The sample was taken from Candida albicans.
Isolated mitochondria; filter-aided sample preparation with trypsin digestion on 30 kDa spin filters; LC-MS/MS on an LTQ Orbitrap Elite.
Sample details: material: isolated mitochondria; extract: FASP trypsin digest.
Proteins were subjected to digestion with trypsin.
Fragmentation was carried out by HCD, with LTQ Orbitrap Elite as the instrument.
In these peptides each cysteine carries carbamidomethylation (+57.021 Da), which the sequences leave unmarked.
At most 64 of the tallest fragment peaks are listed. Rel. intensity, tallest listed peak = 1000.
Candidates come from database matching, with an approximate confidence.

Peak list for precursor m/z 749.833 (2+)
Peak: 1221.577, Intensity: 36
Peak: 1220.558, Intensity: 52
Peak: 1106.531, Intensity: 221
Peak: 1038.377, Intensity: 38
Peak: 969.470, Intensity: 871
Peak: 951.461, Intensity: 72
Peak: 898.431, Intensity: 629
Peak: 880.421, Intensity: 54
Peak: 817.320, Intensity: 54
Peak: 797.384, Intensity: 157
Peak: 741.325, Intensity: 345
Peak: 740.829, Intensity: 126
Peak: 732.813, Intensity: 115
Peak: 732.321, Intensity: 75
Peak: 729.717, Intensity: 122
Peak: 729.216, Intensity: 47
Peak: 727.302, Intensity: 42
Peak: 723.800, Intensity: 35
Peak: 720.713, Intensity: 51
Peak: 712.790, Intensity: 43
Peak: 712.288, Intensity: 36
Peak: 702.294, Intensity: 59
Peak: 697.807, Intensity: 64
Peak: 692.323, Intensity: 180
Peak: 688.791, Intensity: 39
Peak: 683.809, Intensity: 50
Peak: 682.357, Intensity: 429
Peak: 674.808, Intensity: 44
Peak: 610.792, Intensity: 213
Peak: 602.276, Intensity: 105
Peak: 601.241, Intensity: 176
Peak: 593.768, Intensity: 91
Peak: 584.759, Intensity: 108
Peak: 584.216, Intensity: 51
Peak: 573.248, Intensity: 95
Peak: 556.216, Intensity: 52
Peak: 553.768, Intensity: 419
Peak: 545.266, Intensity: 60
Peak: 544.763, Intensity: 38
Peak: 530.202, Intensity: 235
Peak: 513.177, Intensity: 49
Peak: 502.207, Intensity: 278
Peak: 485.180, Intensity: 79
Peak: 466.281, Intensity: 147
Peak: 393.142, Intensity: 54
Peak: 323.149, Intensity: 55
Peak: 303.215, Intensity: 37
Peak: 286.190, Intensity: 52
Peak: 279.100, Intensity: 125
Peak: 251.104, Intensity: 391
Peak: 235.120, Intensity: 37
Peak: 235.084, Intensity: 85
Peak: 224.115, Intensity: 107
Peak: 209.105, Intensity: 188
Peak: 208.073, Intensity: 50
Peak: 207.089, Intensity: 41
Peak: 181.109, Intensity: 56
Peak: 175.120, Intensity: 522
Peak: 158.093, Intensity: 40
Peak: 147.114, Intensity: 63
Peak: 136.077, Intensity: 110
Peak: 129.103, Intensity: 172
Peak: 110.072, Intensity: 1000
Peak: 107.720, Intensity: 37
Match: DYNHATDSEYKR
Match probability: 0.99
Formula: C63H91N19O24
Calculated monoisotopic mass: 1497.6484 Da
Explained intensity: 81%
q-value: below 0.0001
Source protein: Smr domain-containing protein (CAALFM_C206920CA, Q59Z54)
Taxon: Candida albicans
Peak labels:
110.072  imm(H)
136.077  imm(Y)
158.093  y1-NH3
175.120  y1
181.109  int. HA-CO
209.105  int. HA
251.104  a2
279.100  b2
286.190  y2-NH3
303.215  y2
323.149  int. NHA
393.142  b3
466.281  y3
502.207  a4
513.177  b4-NH3
530.202  b4
544.763  y9-H2O(2+)
553.768  y9(2+)
573.248  a5
584.216  b5-NH3
601.241  b5
602.276  y10-NH3(2+)
610.792  y10(2+)
682.357  y5
683.809  y11-NH3(2+)
692.323  y11(2+)
702.294  b6
740.829  precursor-H2O(2+)
741.325  precursor-NH3(2+)
797.384  y6
817.320  b7
880.421  y7-H2O
898.431  y7
951.461  y8-H2O
969.470  y8
1106.531  y9